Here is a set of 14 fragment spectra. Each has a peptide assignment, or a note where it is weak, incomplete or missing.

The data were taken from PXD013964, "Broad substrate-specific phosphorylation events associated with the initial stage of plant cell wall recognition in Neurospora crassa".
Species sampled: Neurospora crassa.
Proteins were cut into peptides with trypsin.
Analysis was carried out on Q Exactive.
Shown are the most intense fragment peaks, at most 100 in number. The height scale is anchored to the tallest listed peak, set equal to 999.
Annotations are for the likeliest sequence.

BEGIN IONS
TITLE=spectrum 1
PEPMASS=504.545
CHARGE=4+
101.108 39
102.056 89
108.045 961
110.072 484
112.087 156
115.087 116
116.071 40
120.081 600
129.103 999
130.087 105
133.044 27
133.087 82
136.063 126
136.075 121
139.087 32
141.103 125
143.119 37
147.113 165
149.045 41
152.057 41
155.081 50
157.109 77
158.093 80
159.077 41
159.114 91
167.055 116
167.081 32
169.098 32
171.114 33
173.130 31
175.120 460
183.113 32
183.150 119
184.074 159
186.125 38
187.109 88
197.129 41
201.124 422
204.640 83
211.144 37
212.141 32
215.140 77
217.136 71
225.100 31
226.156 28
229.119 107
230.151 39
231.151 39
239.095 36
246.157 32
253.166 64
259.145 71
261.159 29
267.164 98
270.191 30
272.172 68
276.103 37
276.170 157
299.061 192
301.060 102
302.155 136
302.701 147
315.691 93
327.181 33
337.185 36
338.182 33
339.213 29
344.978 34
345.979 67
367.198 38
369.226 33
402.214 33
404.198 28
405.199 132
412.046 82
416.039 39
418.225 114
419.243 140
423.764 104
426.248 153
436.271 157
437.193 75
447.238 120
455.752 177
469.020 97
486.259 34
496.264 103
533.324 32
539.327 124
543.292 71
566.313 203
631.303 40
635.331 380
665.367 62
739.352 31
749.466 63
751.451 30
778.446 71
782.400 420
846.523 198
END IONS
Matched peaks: 101.108 (immonium K) | 112.087 (immonium R-NH3) | 157.109 (y1-H2O+) | 158.093 (y1-NH3+) | 175.120 (y1+) | 253.166 (b2-NH3+) | 267.164 (b5-H3PO4++) | 270.191 (b2+) | 272.172 (y2+) | 315.691 (b6-H3PO4++) | 339.213 (b3-H3PO4+) | 369.226 (y3+) | 423.764 (y8++) | 426.248 (y4+) | 436.271 (b4-H3PO4+) | 437.193 (b3+) | 533.324 (b5-H3PO4+) | 539.327 (y5+) | 631.303 (b5+) | 749.466 (y7+) | 846.523 (y8+)
Proposed peptide: LRS[+79.9663]PPPIVTKPPILGPPR - 0.99

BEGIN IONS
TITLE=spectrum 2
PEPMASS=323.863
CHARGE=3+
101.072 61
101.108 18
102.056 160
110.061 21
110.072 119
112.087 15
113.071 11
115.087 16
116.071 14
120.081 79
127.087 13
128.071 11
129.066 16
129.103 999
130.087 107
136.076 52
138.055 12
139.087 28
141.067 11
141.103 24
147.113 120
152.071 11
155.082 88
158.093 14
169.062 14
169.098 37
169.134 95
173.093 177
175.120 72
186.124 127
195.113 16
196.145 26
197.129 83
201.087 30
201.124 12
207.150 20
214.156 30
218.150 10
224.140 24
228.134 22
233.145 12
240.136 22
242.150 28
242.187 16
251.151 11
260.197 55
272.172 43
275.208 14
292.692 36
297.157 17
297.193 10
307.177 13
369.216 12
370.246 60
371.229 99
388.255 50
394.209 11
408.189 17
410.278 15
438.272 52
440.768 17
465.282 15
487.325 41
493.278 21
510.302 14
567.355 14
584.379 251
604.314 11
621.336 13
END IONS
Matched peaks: 101.072 (immonium Q) | 101.108 (immonium K) | 102.056 (immonium E) | 129.103 (y1-H2O+) | 130.087 (y1-NH3+) | 147.113 (y1+) | 173.093 (a2+) | 201.087 (b2+) | 242.187 (y2-H2O+) | 260.197 (y2+) | 292.692 (y5++) | 370.246 (y3-H2O+) | 371.229 (y3-NH3+) | 388.255 (y3+) | 438.272 (internal PVQL) | 440.768 (y8-H2O++) | 487.325 (y4+) | 567.355 (y5-NH3+) | 584.379 (y5+)
Proposed peptide: AEGKPVQLK - 0.99

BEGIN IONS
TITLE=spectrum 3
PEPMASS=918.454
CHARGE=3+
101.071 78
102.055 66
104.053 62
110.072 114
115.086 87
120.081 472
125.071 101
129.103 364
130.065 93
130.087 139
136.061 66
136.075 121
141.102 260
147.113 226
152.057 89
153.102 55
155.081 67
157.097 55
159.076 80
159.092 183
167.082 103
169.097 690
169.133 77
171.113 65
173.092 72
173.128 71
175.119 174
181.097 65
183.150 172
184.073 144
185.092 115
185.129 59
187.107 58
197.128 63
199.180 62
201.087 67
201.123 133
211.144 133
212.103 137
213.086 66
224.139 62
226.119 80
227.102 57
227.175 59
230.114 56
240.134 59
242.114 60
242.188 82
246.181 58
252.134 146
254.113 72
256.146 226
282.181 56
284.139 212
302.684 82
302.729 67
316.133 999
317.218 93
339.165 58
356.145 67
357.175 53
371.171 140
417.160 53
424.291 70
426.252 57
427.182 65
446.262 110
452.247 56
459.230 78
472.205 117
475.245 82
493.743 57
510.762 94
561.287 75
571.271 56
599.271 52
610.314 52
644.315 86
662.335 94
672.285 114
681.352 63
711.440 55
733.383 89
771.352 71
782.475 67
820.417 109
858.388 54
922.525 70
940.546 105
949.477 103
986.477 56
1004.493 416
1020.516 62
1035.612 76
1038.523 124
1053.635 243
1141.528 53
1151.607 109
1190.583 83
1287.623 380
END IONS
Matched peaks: 102.055 (immonium E) | 104.053 (immonium M) | 129.103 (y1-H2O+) | 130.087 (y1-NH3+) | 147.113 (y1+) | 159.092 (immonium W) | 212.103 (internal ASA-H2O) | 230.114 (internal ASA) | 242.188 (b2+) | 246.181 (y2+) | 282.181 (internal ALP) | 316.133 (internal PAM[+15.9949]) | 317.218 (y3+) | 357.175 (internal PSAT) | 371.171 (internal PWS) | 417.160 (internal ATDE) | 424.291 (b4-H2O+) | 446.262 (y4+) | 459.230 (y9++) | 472.205 (internal PSATD) | 475.245 (b9-H2O++) | 493.743 (y10-H2O++) | 510.762 (b10-H2O++) | 561.287 (y5+) | 644.315 (y12++) | 662.335 (y6+) | 711.440 (b7-H3PO4+) | 733.383 (y7+) | 782.475 (b8-H3PO4+) | 940.546 (b10-H3PO4+) | 949.477 (b9-H2O+) | 986.477 (y10-H2O+) | 1004.493 (y10+) | 1020.516 (b10-H2O+) | 1038.523 (b10+) | 1053.635 (b11-H3PO4+) | 1151.607 (b11+) | 1190.583 (y11+) | 1287.623 (y12+)
Proposed peptide: KLSIS[+79.9663]SIASALPAM[+15.9949]PWSPSATDEAVK - 0.35 or KLS[+79.9663]ISSIASALPAM[+15.9949]PWSPSATDEAVK - 0.35 or KLSISS[+79.9663]IASALPAM[+15.9949]PWSPSATDEAVK - 0.25
The peaks do not settle the modification site.

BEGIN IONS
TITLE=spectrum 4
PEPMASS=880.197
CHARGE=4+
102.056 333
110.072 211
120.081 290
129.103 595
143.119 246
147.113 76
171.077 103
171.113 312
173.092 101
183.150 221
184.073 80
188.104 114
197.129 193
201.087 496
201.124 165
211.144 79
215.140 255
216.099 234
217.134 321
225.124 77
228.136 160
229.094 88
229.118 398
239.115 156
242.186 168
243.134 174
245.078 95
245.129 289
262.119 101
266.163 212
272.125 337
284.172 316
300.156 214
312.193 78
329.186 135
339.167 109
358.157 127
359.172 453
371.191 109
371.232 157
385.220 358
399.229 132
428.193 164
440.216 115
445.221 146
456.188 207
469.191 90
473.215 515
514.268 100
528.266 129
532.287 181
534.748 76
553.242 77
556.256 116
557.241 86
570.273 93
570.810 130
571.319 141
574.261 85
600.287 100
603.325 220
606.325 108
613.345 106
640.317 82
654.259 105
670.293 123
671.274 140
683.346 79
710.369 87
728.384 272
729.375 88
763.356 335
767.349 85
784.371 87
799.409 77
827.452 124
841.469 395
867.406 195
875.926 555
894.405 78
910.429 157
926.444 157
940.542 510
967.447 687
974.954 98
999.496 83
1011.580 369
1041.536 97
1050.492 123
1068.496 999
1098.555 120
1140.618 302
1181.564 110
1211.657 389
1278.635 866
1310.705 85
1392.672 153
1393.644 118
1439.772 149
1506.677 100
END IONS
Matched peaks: 102.056 (immonium E) | 110.072 (immonium H) | 120.081 (immonium F) | 129.103 (y1-H2O+) | 143.119 (internal VA-CO) | 147.113 (y1+) | 171.113 (internal VA) | 173.092 (internal AE-CO) | 183.150 (internal PI-CO) | 188.104 (internal NT-CO) | 197.129 (internal IT-H2O) | 201.087 (internal AE) | 201.124 (internal DL-CO) | 211.144 (internal PI) | 215.140 (internal IT) | 216.099 (internal NT) | 217.134 (internal PF-CO) | 225.124 (internal EL-H2O) | 228.136 (internal IN) | 229.094 (internal NN) | 229.118 (internal DL) | 239.115 (internal TH) | 242.186 (b2+) | 243.134 (internal EL) | 245.078 (internal ED) | 245.129 (internal PF) | 262.119 (internal FN) | 266.163 (y2-H2O+) | 272.125 (internal AEA) | 284.172 (y2+) | 300.156 (internal VAE) | 312.193 (internal PIT) | 359.172 (internal PFN) | 371.191 (internal VAEA) | 371.232 (b3+) | 385.220 (y3+) | 473.215 (internal PFNN) | 514.268 (y4-H2O+) | 532.287 (y4+) | 534.748 (y9++) | 570.810 (b10++) | 603.325 (y5+) | 606.325 (b11++) | 613.345 (b5+) | 710.369 (b6-H2O+) | 728.384 (b6+) | 763.356 (y6+) | 841.469 (b7+) | 867.406 (y15-NH3++) | 875.926 (y15++) | 910.429 (y7+) | 926.444 (y16++) | 940.542 (b8+) | 967.447 (y8+) | 974.954 (y17-NH3++) | 1011.580 (b9+) | 1050.492 (y9-H2O+) | 1068.496 (y9+) | 1140.618 (b10+) | 1181.564 (y10+) | 1211.657 (b11+) | 1278.635 (y11+) | 1310.705 (b12+) | 1392.672 (y12+) | 1439.772 (b13+)
Proposed peptide: LKELEDLVAEAVEINTPFNNPITGFC[+57.0215]AFTHK - 0.99

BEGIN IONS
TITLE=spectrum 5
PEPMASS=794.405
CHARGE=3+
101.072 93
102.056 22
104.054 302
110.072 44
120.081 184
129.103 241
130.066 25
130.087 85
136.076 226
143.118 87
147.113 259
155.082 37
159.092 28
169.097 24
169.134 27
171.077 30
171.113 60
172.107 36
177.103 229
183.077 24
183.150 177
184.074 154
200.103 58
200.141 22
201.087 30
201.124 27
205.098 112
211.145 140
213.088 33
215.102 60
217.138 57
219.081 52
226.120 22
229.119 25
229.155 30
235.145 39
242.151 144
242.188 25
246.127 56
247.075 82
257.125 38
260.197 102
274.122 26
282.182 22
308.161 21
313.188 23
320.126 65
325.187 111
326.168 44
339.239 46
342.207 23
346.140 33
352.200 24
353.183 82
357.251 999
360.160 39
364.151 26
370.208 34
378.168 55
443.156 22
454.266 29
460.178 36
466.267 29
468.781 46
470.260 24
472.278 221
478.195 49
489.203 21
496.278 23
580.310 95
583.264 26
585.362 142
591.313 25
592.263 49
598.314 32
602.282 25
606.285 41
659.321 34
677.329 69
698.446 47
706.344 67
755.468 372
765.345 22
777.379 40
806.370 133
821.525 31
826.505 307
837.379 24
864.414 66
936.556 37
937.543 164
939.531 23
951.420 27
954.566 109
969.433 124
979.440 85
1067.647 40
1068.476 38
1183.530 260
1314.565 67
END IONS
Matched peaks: 101.072 (immonium Q) | 102.056 (immonium E) | 104.054 (immonium M) | 120.081 (immonium F) | 129.103 (y1-H2O+) | 130.087 (y1-NH3+) | 136.076 (immonium Y) | 143.118 (internal GI-CO) | 147.113 (y1+) | 171.113 (internal GI) | 172.107 (internal QA-CO) | 177.103 (a2+) | 183.077 (internal AE-H2O) | 183.150 (internal PL-CO) | 200.103 (internal QA) | 200.141 (internal AK) | 201.087 (internal AE) | 201.124 (internal LD-CO) | 205.098 (b2+) | 211.145 (internal PL) | 213.088 (internal DP) | 215.102 (internal VD) | 219.081 (internal DM-CO) | 229.119 (internal LD) | 242.151 (internal IQ) | 242.188 (y2-H2O+) | 247.075 (internal DM) | 257.125 (internal QAG) | 260.197 (y2+) | 313.188 (internal IQA) | 320.126 (b3+) | 339.239 (y3-H2O+) | 346.140 (internal AEY-H2O) | 357.251 (y3+) | 360.160 (internal DMI) | 364.151 (internal AEY) | 370.208 (internal IQAG) | 378.168 (internal YVD) | 454.266 (y4-H2O+) | 468.781 (y9-H2O++) | 472.278 (y4+) | 478.195 (b5+) | 583.264 (b11-H2O++) | 585.362 (y5+) | 592.263 (b11++) | 606.285 (b6+) | 659.321 (b7-H2O+) | 677.329 (b7+) | 698.446 (y6+) | 755.468 (y7+) | 806.370 (b8+) | 826.505 (y8+) | 936.556 (y9-H2O+) | 937.543 (y9-NH3+) | 951.420 (b9-H2O+) | 954.566 (y9+) | 969.433 (b9+) | 1067.647 (y10+) | 1183.530 (b11+) | 1314.565 (b12+)
Proposed peptide: GFDSAKAEYVDMIQAGILDPLK - 0.99

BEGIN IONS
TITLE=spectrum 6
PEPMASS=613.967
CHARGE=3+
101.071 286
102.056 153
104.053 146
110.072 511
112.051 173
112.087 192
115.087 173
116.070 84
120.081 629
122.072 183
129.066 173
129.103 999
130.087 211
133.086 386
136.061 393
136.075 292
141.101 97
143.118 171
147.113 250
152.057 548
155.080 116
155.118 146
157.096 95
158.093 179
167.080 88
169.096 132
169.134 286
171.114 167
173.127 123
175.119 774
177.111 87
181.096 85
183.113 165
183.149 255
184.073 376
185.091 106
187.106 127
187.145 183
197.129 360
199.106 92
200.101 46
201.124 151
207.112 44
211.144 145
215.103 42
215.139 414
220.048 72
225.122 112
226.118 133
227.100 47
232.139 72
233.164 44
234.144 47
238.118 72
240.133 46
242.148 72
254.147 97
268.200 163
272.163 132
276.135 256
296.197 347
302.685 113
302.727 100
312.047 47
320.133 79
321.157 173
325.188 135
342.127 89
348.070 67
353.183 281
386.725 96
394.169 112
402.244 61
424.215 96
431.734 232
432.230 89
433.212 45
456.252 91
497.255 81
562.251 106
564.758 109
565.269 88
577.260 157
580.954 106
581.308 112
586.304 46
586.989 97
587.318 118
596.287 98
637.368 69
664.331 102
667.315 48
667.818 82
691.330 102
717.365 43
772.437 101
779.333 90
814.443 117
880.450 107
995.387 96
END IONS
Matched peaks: 112.087 (immonium R-NH3) | 158.093 (y1-NH3+) | 175.119 (y1+) | 183.113 (b2-H3PO4+) | 296.197 (b3-H3PO4+) | 394.169 (b3+) | 433.212 (y4+) | 562.251 (y11++) | 577.260 (y6+) | 581.308 (p-H3PO4+++) | 586.304 (b5-H2O+) | 667.315 (y13++) | 779.333 (y8+) | 995.387 (y10+)
Proposed peptide: S[+79.9663]LLLPLKTDSDGSGSNR - 0.90

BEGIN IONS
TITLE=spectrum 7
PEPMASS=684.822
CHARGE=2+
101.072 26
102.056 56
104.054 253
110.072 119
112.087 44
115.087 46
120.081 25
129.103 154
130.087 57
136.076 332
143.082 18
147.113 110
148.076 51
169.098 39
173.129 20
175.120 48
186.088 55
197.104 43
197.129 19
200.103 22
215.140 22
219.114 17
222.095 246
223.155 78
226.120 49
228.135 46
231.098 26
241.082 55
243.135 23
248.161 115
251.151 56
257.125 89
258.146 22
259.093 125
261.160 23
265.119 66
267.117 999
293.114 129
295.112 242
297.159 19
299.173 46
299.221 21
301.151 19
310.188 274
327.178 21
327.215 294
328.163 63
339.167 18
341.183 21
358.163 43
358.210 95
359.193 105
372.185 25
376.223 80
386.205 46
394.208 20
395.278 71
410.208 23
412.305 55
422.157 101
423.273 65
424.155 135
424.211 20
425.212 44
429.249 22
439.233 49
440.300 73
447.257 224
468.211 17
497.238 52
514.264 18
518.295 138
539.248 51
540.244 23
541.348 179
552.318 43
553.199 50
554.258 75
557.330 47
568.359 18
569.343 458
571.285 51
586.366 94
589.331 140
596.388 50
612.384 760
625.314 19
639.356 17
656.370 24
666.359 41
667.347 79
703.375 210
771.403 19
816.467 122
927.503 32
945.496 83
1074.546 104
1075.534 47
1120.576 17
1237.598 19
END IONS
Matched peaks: 101.072 (immonium Q) | 102.056 (immonium E) | 104.054 (immonium M) | 115.087 (internal AA-CO) | 129.103 (y1-H2O+) | 130.087 (y1-NH3+) | 136.076 (immonium Y) | 143.082 (internal AA) | 147.113 (y1+) | 186.088 (internal NA) | 200.103 (internal AQ) | 215.140 (internal EI-CO) | 228.135 (internal IN) | 231.098 (internal EE-CO) | 241.082 (internal EE-H2O) | 243.135 (internal EI) | 248.161 (y2+) | 257.125 (internal NAA) | 259.093 (internal EE) | 265.119 (internal YE-CO) | 267.117 (a2+) | 293.114 (internal YE) | 295.112 (b2+) | 299.173 (internal INA) | 301.151 (internal AQT) | 328.163 (internal NAAA) | 358.210 (y3-H2O+) | 359.193 (y3-NH3+) | 376.223 (y3+) | 422.157 (internal YEE) | 424.155 (b3+) | 429.249 (y4-H2O+) | 447.257 (y4+) | 518.295 (y5+) | 553.199 (b4+) | 589.331 (y6+) | 703.375 (y7+) | 816.467 (y8+) | 945.496 (y9+) | 1074.546 (y10+) | 1237.598 (y11+)
Proposed peptide: MYEEINAAAQTK - 0.90

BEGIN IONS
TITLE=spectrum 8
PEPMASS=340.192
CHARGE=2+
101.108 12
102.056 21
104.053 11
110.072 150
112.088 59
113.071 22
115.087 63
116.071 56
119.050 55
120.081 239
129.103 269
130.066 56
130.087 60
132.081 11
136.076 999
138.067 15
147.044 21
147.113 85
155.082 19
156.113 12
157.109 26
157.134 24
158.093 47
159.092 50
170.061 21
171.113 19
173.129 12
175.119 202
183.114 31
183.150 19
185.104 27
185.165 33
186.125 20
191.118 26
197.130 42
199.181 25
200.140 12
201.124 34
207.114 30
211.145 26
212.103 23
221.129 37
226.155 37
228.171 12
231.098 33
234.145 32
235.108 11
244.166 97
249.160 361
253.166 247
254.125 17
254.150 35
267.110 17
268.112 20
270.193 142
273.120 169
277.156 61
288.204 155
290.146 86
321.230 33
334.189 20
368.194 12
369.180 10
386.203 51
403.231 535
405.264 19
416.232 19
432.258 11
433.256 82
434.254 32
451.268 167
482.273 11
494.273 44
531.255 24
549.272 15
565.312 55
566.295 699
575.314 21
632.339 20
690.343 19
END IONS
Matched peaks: none made
Proposed peptide: unassigned

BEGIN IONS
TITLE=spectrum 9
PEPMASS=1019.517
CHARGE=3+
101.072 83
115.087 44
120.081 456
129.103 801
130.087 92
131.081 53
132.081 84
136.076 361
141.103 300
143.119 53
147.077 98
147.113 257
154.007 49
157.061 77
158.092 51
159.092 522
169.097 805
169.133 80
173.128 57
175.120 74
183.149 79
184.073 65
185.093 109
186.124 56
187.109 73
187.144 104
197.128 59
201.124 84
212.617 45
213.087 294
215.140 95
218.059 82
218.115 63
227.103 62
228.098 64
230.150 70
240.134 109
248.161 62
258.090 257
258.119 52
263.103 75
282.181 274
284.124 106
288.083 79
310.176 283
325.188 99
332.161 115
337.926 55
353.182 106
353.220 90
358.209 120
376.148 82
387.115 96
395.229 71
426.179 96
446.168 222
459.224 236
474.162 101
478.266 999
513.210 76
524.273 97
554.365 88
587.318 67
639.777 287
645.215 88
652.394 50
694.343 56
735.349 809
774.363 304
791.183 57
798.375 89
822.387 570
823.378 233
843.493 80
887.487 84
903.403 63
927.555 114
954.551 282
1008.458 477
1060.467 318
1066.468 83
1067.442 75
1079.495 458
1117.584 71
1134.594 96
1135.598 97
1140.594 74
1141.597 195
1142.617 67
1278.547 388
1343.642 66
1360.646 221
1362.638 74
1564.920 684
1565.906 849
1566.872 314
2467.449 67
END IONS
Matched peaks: none made
Proposed peptide: unknown

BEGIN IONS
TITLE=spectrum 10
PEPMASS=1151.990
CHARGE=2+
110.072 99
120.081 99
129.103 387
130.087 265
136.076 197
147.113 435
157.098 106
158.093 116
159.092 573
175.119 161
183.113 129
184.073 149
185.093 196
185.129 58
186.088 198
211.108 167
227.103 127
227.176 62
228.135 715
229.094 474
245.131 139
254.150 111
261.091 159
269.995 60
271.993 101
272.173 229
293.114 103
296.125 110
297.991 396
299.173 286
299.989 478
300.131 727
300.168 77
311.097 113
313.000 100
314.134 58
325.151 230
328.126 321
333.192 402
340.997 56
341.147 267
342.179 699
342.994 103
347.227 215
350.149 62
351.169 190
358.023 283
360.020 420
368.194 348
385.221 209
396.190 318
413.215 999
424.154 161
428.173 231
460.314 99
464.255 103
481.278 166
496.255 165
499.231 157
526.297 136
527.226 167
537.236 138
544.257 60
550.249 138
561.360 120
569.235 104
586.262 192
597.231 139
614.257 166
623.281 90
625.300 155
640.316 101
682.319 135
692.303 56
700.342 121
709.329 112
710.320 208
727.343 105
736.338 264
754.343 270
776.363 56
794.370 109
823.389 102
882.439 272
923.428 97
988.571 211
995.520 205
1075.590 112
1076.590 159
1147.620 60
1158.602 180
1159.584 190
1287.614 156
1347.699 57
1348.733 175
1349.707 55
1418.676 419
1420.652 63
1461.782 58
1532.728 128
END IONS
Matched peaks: none made
Proposed peptide: unidentified

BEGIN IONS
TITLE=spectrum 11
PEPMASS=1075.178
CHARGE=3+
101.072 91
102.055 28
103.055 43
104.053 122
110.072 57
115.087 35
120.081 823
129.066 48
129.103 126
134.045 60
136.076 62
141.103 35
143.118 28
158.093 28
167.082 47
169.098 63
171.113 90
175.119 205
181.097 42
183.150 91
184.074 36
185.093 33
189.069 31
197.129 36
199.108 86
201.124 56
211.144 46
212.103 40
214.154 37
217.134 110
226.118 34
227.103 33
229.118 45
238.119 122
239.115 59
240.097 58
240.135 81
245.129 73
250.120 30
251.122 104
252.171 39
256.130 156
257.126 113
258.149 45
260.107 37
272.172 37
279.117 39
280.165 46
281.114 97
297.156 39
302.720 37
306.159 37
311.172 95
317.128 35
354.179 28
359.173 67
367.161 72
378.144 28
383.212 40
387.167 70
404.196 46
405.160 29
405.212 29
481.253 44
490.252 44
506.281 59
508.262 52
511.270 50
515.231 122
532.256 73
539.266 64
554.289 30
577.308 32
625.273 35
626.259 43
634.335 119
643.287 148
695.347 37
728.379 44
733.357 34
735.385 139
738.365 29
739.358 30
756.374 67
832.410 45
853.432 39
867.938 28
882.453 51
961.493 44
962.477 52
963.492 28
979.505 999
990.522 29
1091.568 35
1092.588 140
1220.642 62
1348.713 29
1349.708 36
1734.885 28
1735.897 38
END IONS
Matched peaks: 101.072 (immonium Q) | 102.055 (immonium E) | 110.072 (immonium H) | 136.076 (immonium Y) | 141.103 (a2+) | 158.093 (y1-NH3+) | 169.098 (b2+) | 175.119 (y1+) | 238.119 (b3-H2O+) | 256.130 (b3+) | 272.172 (y2+) | 367.161 (b4-H2O+) | 738.365 (y7+)
Proposed peptide: APSEIAPPLADTVS[+79.9663]GYNQQQIGAPHNGSAPR - 0.20 or APSEIAPPLADTVSGY[+79.9663]NQQQIGAPHNGSAPR - 0.15 or APSEIAPPLADT[+79.9663]VSGYNQQQIGAPHNGSAPR - 0.10 or APSEIAPPLADTVSGYNQQQIGAPHNGS[+79.9663]APR - 0.05
The peaks do not settle the modification site.

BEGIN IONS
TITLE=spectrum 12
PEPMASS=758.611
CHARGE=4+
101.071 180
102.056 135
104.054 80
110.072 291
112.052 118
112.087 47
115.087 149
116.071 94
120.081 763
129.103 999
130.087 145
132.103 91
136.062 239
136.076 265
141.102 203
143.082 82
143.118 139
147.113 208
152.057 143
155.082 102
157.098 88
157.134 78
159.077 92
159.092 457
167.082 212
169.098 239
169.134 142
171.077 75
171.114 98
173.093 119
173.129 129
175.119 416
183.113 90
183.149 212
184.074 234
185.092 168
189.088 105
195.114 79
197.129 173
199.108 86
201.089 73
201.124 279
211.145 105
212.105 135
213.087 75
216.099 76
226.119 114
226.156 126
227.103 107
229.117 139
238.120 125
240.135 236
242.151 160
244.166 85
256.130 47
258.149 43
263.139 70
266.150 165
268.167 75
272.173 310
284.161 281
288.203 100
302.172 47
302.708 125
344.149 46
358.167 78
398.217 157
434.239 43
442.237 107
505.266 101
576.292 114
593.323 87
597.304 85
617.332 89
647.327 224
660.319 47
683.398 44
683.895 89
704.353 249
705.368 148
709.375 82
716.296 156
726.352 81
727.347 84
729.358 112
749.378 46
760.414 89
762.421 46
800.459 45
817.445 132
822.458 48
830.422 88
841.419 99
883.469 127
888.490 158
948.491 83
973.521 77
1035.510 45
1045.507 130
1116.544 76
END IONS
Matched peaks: none made
Proposed peptide: no reliable match

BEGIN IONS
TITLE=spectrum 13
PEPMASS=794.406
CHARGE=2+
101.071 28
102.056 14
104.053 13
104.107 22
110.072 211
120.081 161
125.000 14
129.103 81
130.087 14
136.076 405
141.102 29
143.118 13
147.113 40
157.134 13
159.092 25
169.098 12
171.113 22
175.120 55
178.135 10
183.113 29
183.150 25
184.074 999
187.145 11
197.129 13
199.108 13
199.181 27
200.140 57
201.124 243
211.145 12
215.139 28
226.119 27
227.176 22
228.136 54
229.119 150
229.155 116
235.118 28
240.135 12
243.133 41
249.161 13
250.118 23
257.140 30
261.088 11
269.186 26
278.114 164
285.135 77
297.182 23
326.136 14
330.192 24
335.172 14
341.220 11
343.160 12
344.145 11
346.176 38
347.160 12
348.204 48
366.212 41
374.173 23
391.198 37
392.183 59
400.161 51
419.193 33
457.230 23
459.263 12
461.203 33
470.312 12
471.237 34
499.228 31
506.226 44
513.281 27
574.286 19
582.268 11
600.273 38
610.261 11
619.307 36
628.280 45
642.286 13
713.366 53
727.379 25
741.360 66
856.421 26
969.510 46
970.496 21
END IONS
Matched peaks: none made
Proposed peptide: no peptide assigned

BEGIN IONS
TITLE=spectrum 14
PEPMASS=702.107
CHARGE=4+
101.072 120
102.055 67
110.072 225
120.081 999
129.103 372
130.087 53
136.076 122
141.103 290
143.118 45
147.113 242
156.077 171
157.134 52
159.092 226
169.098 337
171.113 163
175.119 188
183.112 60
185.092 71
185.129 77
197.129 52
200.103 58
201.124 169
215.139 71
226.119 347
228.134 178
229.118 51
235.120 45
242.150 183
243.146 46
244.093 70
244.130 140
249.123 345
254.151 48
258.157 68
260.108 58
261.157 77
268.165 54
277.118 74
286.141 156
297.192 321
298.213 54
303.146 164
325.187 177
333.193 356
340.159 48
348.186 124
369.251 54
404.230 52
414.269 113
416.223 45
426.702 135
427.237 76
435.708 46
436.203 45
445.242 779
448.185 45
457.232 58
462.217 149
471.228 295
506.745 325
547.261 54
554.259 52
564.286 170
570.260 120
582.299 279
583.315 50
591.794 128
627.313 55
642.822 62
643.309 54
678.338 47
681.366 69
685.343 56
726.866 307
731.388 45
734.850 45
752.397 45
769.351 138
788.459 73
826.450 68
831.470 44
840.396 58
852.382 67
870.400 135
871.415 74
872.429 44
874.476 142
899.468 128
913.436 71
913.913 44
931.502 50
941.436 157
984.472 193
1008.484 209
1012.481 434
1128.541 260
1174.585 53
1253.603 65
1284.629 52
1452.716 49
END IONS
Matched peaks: none made
Proposed peptide: no confident match